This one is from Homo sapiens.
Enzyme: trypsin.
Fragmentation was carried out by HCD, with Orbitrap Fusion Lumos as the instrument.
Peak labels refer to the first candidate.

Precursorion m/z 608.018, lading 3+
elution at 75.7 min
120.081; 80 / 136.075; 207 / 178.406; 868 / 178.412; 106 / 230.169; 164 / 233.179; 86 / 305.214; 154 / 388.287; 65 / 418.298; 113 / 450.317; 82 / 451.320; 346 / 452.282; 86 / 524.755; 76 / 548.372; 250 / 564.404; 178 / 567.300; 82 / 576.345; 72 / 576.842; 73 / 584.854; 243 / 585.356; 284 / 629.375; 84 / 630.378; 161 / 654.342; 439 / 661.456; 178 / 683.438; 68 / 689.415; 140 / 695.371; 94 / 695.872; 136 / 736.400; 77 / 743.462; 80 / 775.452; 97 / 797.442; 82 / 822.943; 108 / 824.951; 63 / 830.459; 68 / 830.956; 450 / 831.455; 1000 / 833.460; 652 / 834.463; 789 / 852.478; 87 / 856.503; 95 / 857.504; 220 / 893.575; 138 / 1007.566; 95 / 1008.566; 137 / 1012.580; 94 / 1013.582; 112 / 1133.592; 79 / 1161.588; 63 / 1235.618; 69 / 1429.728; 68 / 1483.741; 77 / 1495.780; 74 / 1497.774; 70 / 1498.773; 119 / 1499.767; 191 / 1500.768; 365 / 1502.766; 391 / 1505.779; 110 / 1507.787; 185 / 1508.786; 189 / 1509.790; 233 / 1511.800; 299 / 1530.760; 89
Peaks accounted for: no assignments
Peptide call: unknown
Measured neutral mass: 1821.032 Da